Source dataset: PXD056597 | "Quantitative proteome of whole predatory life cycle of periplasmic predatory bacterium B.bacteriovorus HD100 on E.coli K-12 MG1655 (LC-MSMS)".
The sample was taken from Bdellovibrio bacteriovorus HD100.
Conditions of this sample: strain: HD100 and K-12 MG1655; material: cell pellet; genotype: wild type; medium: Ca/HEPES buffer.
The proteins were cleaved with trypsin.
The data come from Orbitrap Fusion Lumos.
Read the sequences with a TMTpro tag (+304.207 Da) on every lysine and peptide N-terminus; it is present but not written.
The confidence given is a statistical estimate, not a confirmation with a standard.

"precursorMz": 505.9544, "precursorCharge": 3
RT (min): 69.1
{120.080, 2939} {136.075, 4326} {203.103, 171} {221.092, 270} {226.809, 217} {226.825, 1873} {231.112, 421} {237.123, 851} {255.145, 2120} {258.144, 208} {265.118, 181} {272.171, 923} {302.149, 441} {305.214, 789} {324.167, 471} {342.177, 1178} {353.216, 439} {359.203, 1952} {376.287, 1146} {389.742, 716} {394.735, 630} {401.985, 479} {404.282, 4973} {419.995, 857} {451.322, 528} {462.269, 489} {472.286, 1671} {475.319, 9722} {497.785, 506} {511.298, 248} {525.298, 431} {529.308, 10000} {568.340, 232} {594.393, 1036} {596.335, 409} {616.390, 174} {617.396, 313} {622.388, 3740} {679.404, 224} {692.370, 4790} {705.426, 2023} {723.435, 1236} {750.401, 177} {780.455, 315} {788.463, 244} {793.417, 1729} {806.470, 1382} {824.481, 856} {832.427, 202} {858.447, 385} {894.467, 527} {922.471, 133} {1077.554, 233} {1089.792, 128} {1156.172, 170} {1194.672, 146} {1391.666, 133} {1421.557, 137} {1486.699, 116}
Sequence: VAFTTYGISPR, 0.99
Chemical formula: C64[13C]7H111N15[15N]2O19 | Theoretical neutral mass: 1514.8418 Da | Mass error: -0.3 ppm | Matched intensity: 83% | Bond coverage: 9 of 10 | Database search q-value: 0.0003 | Precursor neutral mass: 1514.841 Da | Order not fixed by the main ion series: P10-R11
Assignments: 529.308 = y(5); 475.319 = b(2); 404.282 = b(1); 692.370 = y(6); 136.075 = Y immonium; 622.388 = b(3); 120.080 = F immonium; 255.145 = y(2)-NH3; 705.426 = b(4)-H2O; 359.203 = y(3); 793.417 = y(7); 472.286 = y(4); 806.470 = b(5)-H2O; 723.435 = b(4); 342.177 = y(3)-NH3; 376.287 = a(1); 594.393 = a(3); 272.171 = y(2); 824.481 = b(5); 237.123 = int(TY-CO); 305.214 = cleaved tag; 894.467 = y(8); 221.092 = int(YG); 511.298 = y(5)-H2O; 258.144 = int(GIS); 265.118 = int(TY); 203.103 = int(TT)